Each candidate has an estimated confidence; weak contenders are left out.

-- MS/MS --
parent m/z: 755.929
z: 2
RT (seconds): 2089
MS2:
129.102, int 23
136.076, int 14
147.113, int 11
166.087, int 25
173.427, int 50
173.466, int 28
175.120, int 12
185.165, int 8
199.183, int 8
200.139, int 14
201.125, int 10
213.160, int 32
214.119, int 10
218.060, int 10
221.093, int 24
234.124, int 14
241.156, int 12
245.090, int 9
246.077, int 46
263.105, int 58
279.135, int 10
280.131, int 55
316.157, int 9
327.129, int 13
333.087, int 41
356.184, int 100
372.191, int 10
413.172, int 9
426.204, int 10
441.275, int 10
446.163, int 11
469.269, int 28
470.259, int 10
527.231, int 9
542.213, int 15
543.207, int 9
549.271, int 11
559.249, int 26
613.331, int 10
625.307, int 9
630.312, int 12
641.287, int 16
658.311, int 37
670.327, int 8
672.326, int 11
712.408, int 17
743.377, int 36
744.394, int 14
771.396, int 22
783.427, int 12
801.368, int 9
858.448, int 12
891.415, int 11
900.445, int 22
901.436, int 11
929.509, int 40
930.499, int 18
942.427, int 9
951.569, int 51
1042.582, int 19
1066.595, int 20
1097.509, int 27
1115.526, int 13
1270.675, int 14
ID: [Acetyl]-VVDLIAEQGANVIK
Assignment confidence: very low, 35%
Precursor neutral mass: 1509.843 Da
Annotation: 129.10 y(1)-H2O; 147.11 y(1); 213.16 a(2); 241.16 b(2); 356.18 b(3); 441.28 a(4); 469.27 b(4); 712.41 y(7)-NH3; 929.51 y(9); 1042.58 y(10)

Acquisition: The sample was obtained from Fusobacterium nucleatum subsp. nucleatum ATCC 23726. The sample: strain: ATCC 23726. Digestion was done with trypsin. The peptide ions were fragmented by HCD; the mass spectrometer was Orbitrap Fusion.